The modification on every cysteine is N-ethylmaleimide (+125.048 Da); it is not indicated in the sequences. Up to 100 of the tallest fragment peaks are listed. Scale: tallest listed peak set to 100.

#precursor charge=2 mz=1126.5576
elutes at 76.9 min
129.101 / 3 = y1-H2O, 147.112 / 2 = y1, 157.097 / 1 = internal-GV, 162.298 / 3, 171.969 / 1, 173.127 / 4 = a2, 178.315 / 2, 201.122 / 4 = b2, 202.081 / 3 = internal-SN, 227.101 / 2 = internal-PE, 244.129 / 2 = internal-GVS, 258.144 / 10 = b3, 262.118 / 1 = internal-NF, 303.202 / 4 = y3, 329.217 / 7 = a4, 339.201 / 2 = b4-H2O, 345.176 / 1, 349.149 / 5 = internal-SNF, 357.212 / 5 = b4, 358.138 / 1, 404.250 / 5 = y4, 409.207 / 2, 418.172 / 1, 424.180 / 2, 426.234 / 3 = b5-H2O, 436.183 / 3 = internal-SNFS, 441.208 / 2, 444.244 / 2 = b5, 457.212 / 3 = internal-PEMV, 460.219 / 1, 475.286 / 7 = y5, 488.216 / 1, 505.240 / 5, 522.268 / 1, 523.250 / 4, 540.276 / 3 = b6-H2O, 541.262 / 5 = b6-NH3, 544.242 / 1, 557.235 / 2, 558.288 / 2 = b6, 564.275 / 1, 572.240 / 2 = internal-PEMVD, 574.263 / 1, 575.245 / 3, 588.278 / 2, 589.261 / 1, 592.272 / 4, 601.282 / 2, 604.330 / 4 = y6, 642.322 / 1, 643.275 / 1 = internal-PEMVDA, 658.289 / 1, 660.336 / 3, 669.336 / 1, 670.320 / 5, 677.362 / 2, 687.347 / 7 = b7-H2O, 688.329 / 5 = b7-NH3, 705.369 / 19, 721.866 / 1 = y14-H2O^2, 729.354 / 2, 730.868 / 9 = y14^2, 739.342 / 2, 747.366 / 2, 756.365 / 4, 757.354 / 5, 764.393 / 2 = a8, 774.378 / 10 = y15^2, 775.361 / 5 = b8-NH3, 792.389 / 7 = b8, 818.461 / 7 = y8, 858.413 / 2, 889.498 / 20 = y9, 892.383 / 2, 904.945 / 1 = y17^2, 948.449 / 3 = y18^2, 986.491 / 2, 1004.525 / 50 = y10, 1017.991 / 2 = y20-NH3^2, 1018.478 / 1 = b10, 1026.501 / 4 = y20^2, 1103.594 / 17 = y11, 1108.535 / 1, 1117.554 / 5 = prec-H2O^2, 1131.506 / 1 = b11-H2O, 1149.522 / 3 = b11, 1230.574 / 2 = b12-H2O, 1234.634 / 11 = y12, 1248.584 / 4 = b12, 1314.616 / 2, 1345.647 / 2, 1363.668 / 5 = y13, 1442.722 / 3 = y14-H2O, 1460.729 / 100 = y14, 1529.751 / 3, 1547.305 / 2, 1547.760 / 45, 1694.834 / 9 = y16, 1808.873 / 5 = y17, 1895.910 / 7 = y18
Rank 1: SIGVSNFSPEMVDAITEATGVK
Assignment confidence: 0.99
Elemental formula: C97H158N24O35S | Calculated monoisotopic mass: 2251.1042 Da | Intensity explained: 72% | Bond coverage: 18 of 21 | Neutral mass: 2251.101 Da | Residues whose order the peaks leave open: S1-I2, I15-T16, G20-V21

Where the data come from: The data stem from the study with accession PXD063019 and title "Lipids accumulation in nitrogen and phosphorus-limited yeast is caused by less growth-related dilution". Species in the dataset: Yarrowia lipolytica and Rhodotorula toruloides. Sample details: strain: IFO0880; material: cells; method: label-free data-dependent acquisition, Orbitrap Fusion Lumos. The proteins were cleaved with trypsin. The method of fragmentation was HCD.